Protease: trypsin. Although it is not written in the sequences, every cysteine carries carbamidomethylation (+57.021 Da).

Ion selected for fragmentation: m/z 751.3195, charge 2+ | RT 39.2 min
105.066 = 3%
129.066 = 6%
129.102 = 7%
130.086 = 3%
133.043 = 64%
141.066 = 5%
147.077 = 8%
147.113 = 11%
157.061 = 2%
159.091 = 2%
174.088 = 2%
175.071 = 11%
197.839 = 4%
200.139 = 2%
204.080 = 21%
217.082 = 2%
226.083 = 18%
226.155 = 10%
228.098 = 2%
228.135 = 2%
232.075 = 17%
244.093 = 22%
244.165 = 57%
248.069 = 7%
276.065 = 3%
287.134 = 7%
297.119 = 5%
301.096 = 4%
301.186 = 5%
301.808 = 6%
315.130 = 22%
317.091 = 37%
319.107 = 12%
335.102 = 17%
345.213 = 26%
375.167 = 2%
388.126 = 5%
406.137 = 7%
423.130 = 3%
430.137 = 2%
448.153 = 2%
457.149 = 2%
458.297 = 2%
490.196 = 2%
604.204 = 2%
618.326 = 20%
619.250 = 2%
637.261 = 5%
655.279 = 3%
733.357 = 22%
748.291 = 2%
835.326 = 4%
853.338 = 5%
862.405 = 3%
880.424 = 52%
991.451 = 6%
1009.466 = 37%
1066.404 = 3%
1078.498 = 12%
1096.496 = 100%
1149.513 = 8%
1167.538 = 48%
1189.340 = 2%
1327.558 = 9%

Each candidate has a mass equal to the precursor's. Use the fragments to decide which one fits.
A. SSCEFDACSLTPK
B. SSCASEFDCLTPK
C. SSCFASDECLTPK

SSCASEFDCLTPK, listed as B.

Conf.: 99%
Annotation:
- y1, 147.113
- y2, 244.165
- y3, 345.213
- y4, 458.297
- y5, 618.326
- y6, 733.357
- y7, 880.424
- y8, 1009.466
- y9, 1096.496
- y10, 1167.538
- y11, 1327.558
- b2, 175.071
- b3, 335.102
- b4, 406.137
- y1-H2O, 129.102
- y1-NH3, 130.086
- y2-H2O, 226.155
- y7-H2O, 862.405
- y8-H2O, 991.451
- y11-H2O++, 655.279
- b2-H2O, 157.061
- b3-H2O, 317.091
- b4-H2O, 388.126
- b6-H2O, 604.204
- a2, 147.077
- internal CA-CO, 204.080
- internal SE, 217.082
- internal CA, 232.075
- internal SC, 248.069
- internal DC, 276.065
- internal SCA-H2O, 301.096
- internal SCA, 319.107
- internal CLT, 375.167
- internal FDC, 423.130
- internal CASE, 448.153
- internal DCLT, 490.196
- imm C(cam), 133.043